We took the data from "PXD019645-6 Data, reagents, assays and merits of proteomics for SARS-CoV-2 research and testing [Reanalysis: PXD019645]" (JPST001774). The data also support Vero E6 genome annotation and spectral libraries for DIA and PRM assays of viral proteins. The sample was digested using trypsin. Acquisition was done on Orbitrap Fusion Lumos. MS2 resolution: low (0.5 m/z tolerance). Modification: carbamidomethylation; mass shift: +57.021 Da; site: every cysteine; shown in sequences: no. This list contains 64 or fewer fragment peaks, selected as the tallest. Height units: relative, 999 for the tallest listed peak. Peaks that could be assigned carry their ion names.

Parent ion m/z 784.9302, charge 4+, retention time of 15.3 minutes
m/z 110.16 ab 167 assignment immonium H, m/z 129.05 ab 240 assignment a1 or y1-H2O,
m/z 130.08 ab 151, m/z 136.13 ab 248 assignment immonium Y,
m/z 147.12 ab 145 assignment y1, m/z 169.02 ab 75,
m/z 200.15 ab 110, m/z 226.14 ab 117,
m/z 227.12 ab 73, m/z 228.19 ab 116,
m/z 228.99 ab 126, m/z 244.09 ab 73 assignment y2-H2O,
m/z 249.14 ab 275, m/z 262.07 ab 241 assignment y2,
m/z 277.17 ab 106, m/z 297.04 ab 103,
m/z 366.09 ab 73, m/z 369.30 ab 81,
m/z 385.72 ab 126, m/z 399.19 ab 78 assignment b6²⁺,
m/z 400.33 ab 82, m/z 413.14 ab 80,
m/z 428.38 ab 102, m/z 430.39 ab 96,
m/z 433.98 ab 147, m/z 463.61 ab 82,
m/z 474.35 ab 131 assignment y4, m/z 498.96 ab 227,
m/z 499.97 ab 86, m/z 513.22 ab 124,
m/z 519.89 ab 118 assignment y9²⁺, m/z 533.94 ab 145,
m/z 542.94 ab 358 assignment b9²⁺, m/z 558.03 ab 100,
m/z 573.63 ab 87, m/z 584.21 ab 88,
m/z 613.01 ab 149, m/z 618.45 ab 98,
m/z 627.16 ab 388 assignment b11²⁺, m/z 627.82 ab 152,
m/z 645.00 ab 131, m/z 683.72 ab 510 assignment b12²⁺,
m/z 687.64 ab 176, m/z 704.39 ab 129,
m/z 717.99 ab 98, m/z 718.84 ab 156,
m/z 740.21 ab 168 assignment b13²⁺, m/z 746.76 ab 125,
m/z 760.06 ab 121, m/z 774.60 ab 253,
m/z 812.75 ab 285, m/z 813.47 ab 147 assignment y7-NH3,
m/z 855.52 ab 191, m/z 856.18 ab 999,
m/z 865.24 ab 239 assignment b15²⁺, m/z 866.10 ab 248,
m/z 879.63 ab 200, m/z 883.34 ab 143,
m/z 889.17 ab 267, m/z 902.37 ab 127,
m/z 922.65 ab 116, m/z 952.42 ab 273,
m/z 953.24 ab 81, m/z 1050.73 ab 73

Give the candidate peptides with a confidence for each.
RRELLESISPALLSYLQEHAQEVVLDK (prob. 99%)

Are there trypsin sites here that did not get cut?
Missed cleavage count: 2; located after R1 and R2.